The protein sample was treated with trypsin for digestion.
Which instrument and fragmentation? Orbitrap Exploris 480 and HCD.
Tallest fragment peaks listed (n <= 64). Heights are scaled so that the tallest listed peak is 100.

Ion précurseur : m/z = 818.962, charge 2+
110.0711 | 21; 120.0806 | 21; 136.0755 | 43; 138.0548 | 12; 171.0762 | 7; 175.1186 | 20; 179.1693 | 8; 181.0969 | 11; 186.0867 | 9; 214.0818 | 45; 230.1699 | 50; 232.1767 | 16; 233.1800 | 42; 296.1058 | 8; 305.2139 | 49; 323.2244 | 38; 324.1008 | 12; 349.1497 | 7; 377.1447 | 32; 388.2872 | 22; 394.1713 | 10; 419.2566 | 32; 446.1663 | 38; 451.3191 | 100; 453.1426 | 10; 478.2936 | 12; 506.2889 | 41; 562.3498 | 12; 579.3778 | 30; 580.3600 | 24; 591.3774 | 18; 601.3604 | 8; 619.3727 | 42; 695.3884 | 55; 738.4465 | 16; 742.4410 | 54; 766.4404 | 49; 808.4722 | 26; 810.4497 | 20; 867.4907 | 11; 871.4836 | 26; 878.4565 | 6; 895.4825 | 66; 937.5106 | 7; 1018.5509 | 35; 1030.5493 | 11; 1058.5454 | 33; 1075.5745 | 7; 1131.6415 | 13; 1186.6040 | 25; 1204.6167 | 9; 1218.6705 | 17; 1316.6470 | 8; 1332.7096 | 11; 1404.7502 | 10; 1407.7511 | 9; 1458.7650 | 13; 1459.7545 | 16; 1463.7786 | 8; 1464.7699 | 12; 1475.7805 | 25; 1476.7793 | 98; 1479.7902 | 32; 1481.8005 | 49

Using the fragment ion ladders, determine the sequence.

The precursor has m/z 818.962 and charge 2+, which gives a neutral mass of 1635.909 Da.

From a start of water plus a proton (19.018), the y ions read from the C-terminal end:
y1 451.3191: +432.3013 = K(+304.21)
y2 579.3778: +128.0587 = Q
y3 742.4410: +163.0632 = Y
y4 871.4836: +129.0426 = E
y5 1018.5509: +147.0673 = F
y6 1131.6415: +113.0906 = L/I
y7 1218.6705: +87.0290 = S
Spacing between the final y ion and MH+: 418.25 = N with the terminal +304.21

b series read N-terminus first; origin at a proton (1.007):
b1 419.2566: +418.2493 = N with the terminal +304.21
b2 506.2889: +87.0323 = S
b3 619.3727: +113.0838 = L/I
b4 766.4404: +147.0677 = F
b5 895.4825: +129.0421 = E
b6 1058.5454: +163.0629 = Y
b7 1186.6040: +128.0586 = Q
From the last b ion up to MH+ less water: 432.30 = K(+304.21)

This spectrum was matched to [TMTpro]-NSLFEYQK[TMTpro], which has a computed mass of 1635.912 Da. The steps do not tell L from I, so the letters chosen there are not shown by the ladders.

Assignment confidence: 0.99
Fragment assignments: 451.3191 is y1 | 579.3778 is y2 | 742.4410 is y3 | 871.4836 is y4 | 1018.5509 is y5 | 1131.6415 is y6 | 1218.6705 is y7 | 419.2566 is b1 | 506.2889 is b2 | 619.3727 is b3 | 766.4404 is b4 | 895.4825 is b5 | 1058.5454 is b6 | 1186.6040 is b7 | 562.3498 is y2-NH3 | 601.3604 is b3-H2O | 878.4565 is b5-NH3 | 478.2936 is a2 | 591.3774 is a3 | 738.4465 is a4 | 867.4907 is a5 | 1030.5493 is a6 | 810.4497 is prec-NH3 2+ | 120.0806 is imm. F | 136.0755 is imm. Y | 305.2139 is cleaved tag